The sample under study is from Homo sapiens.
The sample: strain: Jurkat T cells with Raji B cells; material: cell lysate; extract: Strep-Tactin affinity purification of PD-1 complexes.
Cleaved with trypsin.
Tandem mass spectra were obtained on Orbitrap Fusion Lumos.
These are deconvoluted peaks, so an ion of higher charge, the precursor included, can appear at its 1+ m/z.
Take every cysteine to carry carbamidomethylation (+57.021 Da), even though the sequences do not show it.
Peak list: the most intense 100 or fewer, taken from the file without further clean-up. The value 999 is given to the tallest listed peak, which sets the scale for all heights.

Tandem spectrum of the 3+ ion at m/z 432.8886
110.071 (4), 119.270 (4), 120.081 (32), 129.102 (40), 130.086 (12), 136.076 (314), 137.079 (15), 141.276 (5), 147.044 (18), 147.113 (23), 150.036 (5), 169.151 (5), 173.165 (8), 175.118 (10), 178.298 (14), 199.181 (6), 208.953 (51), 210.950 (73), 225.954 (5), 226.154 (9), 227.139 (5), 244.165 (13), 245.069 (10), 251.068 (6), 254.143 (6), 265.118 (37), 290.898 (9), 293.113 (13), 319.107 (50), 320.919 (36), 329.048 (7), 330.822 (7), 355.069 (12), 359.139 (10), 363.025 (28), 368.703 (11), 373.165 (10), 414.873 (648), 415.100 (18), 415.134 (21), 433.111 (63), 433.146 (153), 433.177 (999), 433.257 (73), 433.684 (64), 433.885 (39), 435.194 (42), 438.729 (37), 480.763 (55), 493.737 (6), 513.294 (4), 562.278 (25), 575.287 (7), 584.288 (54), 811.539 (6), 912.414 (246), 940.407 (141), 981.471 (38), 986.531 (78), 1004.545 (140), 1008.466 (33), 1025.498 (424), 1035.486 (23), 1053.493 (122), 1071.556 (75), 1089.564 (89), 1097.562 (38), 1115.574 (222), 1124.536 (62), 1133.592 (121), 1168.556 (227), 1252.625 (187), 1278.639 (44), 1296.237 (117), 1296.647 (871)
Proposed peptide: unassigned
Measured neutral mass: 1295.644 Da